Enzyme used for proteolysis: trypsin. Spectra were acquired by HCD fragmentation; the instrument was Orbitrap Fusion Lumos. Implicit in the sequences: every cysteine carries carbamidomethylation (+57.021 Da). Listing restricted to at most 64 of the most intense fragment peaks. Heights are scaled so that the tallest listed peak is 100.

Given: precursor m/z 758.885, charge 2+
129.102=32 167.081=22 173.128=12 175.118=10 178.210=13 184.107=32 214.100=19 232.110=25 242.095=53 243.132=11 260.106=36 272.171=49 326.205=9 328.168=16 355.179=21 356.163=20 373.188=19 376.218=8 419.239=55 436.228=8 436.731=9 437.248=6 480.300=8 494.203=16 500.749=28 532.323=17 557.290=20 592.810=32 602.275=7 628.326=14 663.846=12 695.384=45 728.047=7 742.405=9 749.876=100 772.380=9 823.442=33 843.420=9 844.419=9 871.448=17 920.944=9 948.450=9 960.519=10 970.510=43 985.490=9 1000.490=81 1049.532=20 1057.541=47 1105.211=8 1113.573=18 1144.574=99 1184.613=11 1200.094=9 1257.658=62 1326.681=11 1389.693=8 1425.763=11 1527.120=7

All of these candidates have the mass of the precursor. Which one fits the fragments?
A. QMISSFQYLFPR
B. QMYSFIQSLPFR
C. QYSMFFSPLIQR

Chosen: A (QMISSFQYLFPR). How many b and y ions does each candidate match? 12 for A, 5 for B and 1 for C.

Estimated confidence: high
Assignments: 175.118 [y(1)], 232.110 [a(2)], 242.095 [b(2)-H2O], 260.106 [b(2)], 272.171 [y(2)], 355.179 [b(3)-H2O], 356.163 [b(3)-NH3], 373.188 [b(3)], 419.239 [y(3)], 532.323 [y(4)], 695.384 [y(5)], 749.876 [precursor-H2O++], 823.442 [y(6)], 970.510 [y(7)], 1057.541 [y(8)], 1144.574 [y(9)], 1257.658 [y(10)]